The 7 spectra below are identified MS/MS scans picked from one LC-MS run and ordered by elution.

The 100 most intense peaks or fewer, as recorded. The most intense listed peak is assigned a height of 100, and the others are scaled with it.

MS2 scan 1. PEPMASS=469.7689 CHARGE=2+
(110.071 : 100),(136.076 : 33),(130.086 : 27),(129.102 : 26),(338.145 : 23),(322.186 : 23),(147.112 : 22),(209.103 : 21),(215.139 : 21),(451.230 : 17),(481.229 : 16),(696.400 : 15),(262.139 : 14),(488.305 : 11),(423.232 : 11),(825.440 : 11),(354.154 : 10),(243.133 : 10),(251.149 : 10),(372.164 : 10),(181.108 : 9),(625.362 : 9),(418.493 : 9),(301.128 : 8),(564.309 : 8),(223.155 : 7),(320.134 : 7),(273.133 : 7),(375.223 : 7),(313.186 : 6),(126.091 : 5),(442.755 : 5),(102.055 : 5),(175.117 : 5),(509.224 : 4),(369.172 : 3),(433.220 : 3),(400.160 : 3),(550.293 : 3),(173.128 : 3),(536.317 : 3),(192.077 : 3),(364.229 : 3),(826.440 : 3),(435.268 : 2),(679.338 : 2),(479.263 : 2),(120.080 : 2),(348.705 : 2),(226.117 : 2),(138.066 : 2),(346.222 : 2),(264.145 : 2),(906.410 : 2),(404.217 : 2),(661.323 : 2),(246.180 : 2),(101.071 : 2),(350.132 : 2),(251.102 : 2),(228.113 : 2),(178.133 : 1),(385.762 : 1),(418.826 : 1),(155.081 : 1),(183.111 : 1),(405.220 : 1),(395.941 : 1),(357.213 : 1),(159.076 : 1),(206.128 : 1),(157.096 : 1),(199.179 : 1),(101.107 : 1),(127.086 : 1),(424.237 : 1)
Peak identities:
147.11  y1 +K
262.14  y2 +D
375.22  y3 +I
488.31  y4 +L
625.36  y5 +H
313.19  y5^2+
696.40  y6 +A
348.71  y6^2+
825.44  y7 +E
243.13  b2 +IE
451.23  b4 +AH
226.12  b4^2+
564.31  b5 +L
129.10  y1-H2O
130.09  y1-NH3
357.21  y3-H2O
404.22  y7-H2O^2+
433.22  b4-H2O
215.14  a2
423.23  a4
536.32  a5
181.11  int AH-CO
209.10  int AH
223.16  int HL-CO
251.15  int HL
320.13  int EAH-H2O
322.19  int AHL
338.15  int EAH
435.27  int AHLI
479.26  int HLID
101.11  Imm-K
102.06  Imm-E
110.07  Imm-H
424.24  a4 13C
826.44  y7 13C
Top candidate: IEAHLIDK
Confidence in the match: 99%

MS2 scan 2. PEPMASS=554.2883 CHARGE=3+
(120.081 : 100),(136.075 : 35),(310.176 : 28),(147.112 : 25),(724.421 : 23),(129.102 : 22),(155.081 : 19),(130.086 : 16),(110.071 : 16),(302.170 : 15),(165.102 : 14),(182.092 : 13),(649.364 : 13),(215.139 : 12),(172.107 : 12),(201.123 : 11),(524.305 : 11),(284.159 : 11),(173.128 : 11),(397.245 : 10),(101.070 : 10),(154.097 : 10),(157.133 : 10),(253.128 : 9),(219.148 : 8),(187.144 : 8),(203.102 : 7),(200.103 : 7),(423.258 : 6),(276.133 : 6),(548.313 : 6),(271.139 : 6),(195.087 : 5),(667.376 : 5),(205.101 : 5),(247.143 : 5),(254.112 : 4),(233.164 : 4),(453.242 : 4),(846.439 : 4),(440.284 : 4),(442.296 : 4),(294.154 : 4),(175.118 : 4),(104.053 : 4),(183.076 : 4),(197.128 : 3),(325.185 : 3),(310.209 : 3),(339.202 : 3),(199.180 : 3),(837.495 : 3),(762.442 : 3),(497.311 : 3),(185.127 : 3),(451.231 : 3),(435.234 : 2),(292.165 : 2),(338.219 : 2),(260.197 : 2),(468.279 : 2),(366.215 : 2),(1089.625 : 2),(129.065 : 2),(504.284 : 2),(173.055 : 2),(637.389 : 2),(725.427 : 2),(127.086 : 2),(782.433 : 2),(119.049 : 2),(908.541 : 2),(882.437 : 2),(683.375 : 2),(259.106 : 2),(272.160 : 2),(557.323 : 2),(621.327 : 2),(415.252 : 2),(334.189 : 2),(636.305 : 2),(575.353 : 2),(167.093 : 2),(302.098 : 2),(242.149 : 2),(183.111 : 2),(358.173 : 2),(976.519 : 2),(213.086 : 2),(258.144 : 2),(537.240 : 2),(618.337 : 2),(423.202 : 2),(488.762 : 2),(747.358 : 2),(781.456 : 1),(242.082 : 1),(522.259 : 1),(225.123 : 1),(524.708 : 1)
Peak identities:
147.11  y1 +K
260.20  y2 +L
504.28  y4 +PM[+15.9949]
846.44  y7 +VEN
276.13  b2 +FQ
423.20  b3 +F
129.10  y1-H2O
130.09  y1-NH3
440.28  y4-CH4SO
683.38  y6-CH4SO
976.52  y9-CH4SO
259.11  b2-NH3
294.15  int VGH
101.07  Imm-Q
104.05  Imm-M
110.07  Imm-H
120.08  Imm-F
Top candidate: FQFVVGHVENPM[+15.9949]LK
Confidence in the match: 99%
Further peaks fit a co-eluting peptide: QAAISITLYK (2+, m/z 554.32): b2 200.10, b3 271.14, y2 310.18, y3 423.26, y4 524.31, y5 637.39, y6 724.42, y8 908.54

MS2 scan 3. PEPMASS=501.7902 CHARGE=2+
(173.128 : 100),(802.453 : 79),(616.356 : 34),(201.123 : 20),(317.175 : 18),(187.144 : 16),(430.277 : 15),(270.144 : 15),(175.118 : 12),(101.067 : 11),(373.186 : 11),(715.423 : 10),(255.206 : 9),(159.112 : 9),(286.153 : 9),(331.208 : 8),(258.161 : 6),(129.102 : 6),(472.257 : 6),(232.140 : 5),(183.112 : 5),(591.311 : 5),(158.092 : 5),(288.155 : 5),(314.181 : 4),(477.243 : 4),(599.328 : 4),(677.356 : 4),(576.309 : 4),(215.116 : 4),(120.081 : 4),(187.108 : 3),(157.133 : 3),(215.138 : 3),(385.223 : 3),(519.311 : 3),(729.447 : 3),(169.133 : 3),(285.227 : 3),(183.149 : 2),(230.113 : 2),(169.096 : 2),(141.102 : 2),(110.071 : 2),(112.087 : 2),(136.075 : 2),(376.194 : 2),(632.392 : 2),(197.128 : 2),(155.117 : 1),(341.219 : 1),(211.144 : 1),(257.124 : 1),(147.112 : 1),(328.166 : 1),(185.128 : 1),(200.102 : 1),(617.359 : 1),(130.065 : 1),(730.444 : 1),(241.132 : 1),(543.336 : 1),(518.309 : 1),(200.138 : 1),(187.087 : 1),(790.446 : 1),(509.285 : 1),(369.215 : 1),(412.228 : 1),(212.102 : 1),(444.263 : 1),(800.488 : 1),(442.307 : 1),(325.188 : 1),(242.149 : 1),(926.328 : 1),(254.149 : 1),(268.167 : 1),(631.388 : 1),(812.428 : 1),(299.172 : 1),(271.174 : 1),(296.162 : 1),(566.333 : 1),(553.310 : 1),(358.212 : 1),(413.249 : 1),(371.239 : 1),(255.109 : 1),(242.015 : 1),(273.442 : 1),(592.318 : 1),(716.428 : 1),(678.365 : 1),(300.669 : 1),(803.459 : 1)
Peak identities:
175.12  y1 +R
232.14  y2 +G
331.21  y3 +V
430.28  y4 +V
616.36  y5 +W
715.42  y6 +V
358.21  y6^2+
802.45  y7 +S
201.12  b2 +TV
288.16  b3 +S
158.09  y1-NH3
215.12  y2-NH3
314.18  y3-NH3
413.25  y4-NH3
599.33  y5-NH3
183.11  b2-H2O
270.14  b3-H2O
369.22  b4-H2O
173.13  a2
159.11  int VS-CO
169.10  int VS-H2O
187.11  int VS
258.16  int VW-CO
286.15  int VW
373.19  int SVW
385.22  int VWV
472.26  int VSVW
112.09  Imm-R-NH3
617.36  y5 13C
716.43  y6 13C
803.46  y7 13C
Top candidate: TVSVWVVGR
Confidence in the match: 99%

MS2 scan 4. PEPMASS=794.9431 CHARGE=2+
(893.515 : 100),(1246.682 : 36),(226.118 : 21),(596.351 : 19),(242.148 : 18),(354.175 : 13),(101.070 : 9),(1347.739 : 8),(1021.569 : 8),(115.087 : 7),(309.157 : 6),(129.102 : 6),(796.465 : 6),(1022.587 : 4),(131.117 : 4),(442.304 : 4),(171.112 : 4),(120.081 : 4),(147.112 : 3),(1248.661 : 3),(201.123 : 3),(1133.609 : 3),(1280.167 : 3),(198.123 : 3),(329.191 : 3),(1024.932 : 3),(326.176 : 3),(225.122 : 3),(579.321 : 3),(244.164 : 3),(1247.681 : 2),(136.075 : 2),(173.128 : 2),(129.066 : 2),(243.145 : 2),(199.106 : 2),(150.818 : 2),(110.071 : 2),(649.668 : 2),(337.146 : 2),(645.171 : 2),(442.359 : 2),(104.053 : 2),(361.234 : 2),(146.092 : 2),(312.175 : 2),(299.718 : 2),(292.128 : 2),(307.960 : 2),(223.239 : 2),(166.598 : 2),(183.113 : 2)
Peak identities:
329.19  y3 +GPR
596.35  y6 +PGL
893.52  y9 +PSL
1021.57  y10 +Q
1246.68  y12 +PQ
1347.74  y13 +T
242.15  b2 +LQ
579.32  y6-NH3
225.12  b2-NH3
171.11  int GL
173.13  int SL-CO
183.11  int SL-H2O
198.12  int PQ-CO
199.11  int TP
201.12  int SL
226.12  int PQ
354.18  int PQQ
101.07  Imm-Q
1247.68  y12 13C
Top candidate: LQTPQQPSLPGLGPR
Confidence in the match: 90%

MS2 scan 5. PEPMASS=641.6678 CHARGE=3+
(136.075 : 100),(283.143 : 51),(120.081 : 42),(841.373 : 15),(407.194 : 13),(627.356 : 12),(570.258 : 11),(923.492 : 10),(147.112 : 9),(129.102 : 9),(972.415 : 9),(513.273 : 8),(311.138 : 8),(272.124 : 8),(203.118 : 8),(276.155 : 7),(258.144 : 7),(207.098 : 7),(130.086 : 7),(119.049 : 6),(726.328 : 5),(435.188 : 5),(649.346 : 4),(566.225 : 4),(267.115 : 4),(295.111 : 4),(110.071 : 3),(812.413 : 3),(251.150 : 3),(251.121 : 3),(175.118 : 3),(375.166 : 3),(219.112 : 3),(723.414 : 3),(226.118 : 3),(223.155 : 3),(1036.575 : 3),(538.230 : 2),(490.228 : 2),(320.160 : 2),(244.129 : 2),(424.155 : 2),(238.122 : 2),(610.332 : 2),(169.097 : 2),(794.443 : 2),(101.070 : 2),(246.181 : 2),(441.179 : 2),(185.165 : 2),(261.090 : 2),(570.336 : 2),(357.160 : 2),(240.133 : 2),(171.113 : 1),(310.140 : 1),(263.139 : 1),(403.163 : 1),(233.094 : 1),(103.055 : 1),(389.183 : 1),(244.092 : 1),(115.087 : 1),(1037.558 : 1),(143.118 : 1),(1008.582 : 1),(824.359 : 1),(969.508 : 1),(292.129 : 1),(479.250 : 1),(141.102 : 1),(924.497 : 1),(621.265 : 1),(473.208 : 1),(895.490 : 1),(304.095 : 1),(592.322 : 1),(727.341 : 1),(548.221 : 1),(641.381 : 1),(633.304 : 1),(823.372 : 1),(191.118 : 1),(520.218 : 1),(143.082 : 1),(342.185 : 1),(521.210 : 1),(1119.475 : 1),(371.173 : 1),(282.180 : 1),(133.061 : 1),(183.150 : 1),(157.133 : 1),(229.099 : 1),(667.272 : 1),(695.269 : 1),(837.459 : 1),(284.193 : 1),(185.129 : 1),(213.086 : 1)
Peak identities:
175.12  y1 +R
570.34  y5
627.36  y6 +G
969.51  y9 +DQV
251.15  b2 +HL
592.32  b5 +PML
649.35  b6 +G
812.41  b7 +Y
610.33  y6-NH3
837.46  y8-NH3
223.16  a2
292.13  int GYA
342.19  int LPM
633.30  int PMLGYA
101.07  Imm-Q
110.07  Imm-H
136.08  Imm-Y
Top candidate: HLPMLGYAADQVGGPQIR
Confidence in the match: 90%
Further peaks fit a co-eluting peptide: RLQDPLAELVK (2+, m/z 641.38): y1 147.11, y2 246.18, b4 513.27, b6 723.41, b8 923.49, b9 1036.58

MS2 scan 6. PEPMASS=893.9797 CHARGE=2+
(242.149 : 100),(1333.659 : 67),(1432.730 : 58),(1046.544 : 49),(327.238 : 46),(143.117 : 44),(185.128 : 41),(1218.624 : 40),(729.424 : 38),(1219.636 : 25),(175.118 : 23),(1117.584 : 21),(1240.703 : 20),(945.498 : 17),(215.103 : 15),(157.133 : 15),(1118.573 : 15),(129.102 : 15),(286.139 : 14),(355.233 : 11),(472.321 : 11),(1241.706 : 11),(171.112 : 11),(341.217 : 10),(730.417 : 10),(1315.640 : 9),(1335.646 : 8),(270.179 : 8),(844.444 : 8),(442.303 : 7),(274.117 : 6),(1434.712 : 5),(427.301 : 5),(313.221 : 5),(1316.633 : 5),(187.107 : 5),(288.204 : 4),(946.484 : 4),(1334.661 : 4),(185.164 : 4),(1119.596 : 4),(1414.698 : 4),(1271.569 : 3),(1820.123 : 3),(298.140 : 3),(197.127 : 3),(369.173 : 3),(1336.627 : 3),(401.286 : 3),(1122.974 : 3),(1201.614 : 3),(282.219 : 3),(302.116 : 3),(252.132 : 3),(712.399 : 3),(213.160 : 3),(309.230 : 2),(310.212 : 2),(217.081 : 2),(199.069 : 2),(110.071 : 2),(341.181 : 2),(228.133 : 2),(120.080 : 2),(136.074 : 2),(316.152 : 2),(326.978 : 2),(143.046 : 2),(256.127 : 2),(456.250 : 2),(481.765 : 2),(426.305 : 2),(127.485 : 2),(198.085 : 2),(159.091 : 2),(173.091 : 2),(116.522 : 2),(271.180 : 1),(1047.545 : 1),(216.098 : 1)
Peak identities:
175.12  y1 +R
288.20  y2 +L
401.29  y3 +L
472.32  y4 +A
729.42  y6 +QE
844.44  y7 +D
945.50  y8 +T
1046.54  y9 +T
1117.58  y10 +A
1218.62  y11 +T
1333.66  y12 +D
1432.73  y13 +V
185.13  b2 +LA
242.15  b3 +G
355.23  b4 +I
1315.64  b13
712.40  y6-NH3
1201.61  y11-NH3
1414.70  y13-H2O
157.13  a2
327.24  a4
143.12  int GI-CO
171.11  int GI
173.09  int TA
185.16  int IV-CO
187.11  int VD-CO
199.07  int DT-H2O
213.16  int IV
215.10  int VD
217.08  int DT
270.18  int GIV
298.14  int VDT-H2O
316.15  int VDT
341.22  int AGIV
271.18  int GIV 13C
1047.55  y9 13C
1219.64  y11 13C
1316.63  b13 13C
1334.66  y12 13C
Top candidate: LAGIVDTATTDQEALLR
Confidence in the match: 99%

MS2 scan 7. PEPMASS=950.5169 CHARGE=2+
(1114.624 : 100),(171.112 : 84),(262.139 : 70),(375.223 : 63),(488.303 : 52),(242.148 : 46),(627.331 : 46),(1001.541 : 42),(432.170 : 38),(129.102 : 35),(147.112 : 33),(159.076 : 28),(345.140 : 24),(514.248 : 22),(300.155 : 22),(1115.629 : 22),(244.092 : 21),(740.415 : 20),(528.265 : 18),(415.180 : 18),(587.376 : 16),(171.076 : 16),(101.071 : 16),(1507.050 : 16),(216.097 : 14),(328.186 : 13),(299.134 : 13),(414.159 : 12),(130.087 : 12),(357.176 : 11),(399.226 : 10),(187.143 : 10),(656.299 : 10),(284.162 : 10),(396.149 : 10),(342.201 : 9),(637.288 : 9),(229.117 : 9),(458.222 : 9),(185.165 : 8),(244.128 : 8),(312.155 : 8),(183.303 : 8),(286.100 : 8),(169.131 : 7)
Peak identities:
147.11  y1 +K
262.14  y2 +D
375.22  y3 +L
488.30  y4 +I
587.38  y5 +V
1001.54  y9
1114.62  y10 +L
171.11  b2 +IG
242.15  b3 +A
129.10  y1-H2O
130.09  y1-NH3
244.13  y2-H2O
159.08  int AS
216.10  int GAS
229.12  int LD
244.09  int DQ
300.16  int LDA
328.19  int LDV
342.20  int ILD
345.14  int TDQ
357.18  int DQI
415.18  int DALD
432.17  int STDQ
458.22  int TDQI
101.07  Imm-Q
1115.63  y10 13C
Top candidate: IGASTDQILDALDVILDK
Confidence in the match: 99%

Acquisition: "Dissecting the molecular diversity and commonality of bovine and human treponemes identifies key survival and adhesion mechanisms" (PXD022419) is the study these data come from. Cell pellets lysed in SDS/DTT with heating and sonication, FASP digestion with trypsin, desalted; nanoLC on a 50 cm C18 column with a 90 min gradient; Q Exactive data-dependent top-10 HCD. Sample details: material: cell pellet. Cleavage enzyme: trypsin. The mass spectrometer used for acquisition was Q Exactive.